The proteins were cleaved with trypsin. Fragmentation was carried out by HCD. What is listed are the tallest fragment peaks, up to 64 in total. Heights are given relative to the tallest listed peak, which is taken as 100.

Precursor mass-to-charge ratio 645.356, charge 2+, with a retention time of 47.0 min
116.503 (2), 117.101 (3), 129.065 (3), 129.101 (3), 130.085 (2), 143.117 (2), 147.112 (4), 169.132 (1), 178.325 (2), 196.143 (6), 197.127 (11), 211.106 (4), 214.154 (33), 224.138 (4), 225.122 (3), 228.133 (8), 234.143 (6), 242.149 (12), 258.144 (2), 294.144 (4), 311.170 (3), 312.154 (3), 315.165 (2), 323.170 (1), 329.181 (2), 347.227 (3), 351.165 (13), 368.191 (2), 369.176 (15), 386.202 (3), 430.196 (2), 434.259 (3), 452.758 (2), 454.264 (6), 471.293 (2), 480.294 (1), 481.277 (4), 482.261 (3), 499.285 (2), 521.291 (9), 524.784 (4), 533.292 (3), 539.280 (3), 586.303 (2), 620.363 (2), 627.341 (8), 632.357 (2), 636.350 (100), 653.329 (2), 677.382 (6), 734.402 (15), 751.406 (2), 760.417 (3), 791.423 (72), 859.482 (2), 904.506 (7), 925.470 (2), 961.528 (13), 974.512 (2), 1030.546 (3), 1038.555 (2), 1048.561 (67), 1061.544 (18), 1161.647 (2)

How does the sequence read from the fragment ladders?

For the precursor at m/z 645.356 in charge state 2+, the neutral mass is 1288.697 Da.

Here is the y series, read from the C-terminus and starting from water plus a proton (19.018):
y1 147.112: +128.094 = K
y2 234.143: +87.031 = S
y3 347.227: +113.084 = L/I
y4 434.259: +87.032 = S
y5 521.291: +87.032 = S
y6 620.363: +99.072 = V
y7 677.382: +57.019 = G
y8 734.402: +57.020 = G
y9 791.423: +57.021 = G
y10 904.506: +113.083 = L/I
y11 961.528: +57.022 = G
y12 1048.561: +87.033 = S
y13 1161.647: +113.086 = L/I
Remainder from the last y ion to MH+: 128.06 = Q

b ions read from the N-terminal end; the starting point is a proton (1.007):
b2 242.149: +241.142 = a gap that fits L/I + Q (order open)
b3 329.181: +87.032 = S
b4 386.202: +57.021 = G
b5 499.285: +113.083 = L/I

The peptide matched here is QISGLGGGVSSLSK; its mass is calculated as 1288.699 Da. Telling L from I takes more than these masses.

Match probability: 99%
Fragment ions:
  147.112 y1
  234.143 y2
  347.227 y3
  434.259 y4
  521.291 y5
  620.363 y6
  677.382 y7
  734.402 y8
  791.423 y9
  904.506 y10
  452.758 y10(2+)
  961.528 y11
  1048.561 y12
  524.784 y12(2+)
  1161.647 y13
  242.149 b2
  329.181 b3
  386.202 b4
  499.285 b5
  129.101 y1-H2O
  130.085 y1-NH3
  1030.546 y12-H2O
  224.138 b2-H2O
  225.122 b2-NH3
  311.170 b3-H2O
  312.154 b3-NH3
  368.191 b4-H2O
  369.176 b4-NH3
  482.261 b5-NH3
  539.280 b6-NH3
  653.329 b8-NH3
  751.406 b9-H2O
  925.470 b11-H2O
  1038.555 b12-H2O
  214.154 a2
  471.293 a5
  636.350 prec-H2O(2+)
  228.133 internal GLG
  258.144 internal ISG
  315.165 internal SGLG